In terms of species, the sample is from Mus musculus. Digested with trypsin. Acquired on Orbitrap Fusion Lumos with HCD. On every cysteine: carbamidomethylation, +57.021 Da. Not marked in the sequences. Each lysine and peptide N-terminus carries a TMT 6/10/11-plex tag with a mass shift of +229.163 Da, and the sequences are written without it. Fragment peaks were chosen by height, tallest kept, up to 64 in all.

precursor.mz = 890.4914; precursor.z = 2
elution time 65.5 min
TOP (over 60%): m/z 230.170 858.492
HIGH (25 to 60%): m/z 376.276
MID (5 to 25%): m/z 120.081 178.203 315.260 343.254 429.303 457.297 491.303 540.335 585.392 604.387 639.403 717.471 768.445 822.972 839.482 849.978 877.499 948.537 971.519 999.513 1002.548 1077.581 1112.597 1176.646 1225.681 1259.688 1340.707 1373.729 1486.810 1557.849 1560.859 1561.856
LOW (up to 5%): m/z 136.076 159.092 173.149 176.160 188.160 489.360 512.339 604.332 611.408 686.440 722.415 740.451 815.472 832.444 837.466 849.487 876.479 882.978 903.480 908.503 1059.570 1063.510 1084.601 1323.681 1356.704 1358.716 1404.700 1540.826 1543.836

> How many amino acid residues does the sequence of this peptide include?
Residues: 11.

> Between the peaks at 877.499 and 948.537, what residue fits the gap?
It works out to 71.038, which fits alanine (A) (residue mass 71.037).

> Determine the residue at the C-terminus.
K (lysine).

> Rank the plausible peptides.
LNM[+15.9949]VEACLLDK - 0.99

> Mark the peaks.
376.28 = y(1)+ +K; 491.30 = y(2)+ +D; 604.39 = y(3)+ +L; 717.47 = y(4)+ +L; 877.50 = y(5)+ +C; 948.54 = y(6)+ +A; 1077.58 = y(7)+ +E; 1176.65 = y(8)+ +V; 1323.68 = y(9)+ +M[+15.9949]; 343.25 = b(1)+ +L; 457.30 = b(2)+ +N; 604.33 = b(3)+ +M[+15.9949]; 832.44 = b(5)+ +VE; 903.48 = b(6)+ +A; 1063.51 = b(7)+ +C; 1404.70 = b(10)+ +LLD; 1059.57 = y(7)-H2O+; 1259.69 = y(9)-CH4SO+; 1373.73 = y(10)-CH4SO+; 540.34 = b(3)-CH4SO+; 639.40 = b(4)-CH4SO+; 768.45 = b(5)-CH4SO+; 839.48 = b(6)-CH4SO+; 999.51 = b(7)-CH4SO+; 1112.60 = b(8)-CH4SO+; 1225.68 = b(9)-CH4SO+; 1340.71 = b(10)-CH4SO+; 315.26 = a(1)+; 429.30 = a(2)+; 858.49 = prec-CH4SO++; 230.17 = cleaved tag

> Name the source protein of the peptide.
Gamma-interferon-inducible lysosomal thiol reductase (Ifi30, Q9ESY9), residues 123 to 133.

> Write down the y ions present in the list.
y1, y2, y3, y4, y5, y6, y7, y8 and y9.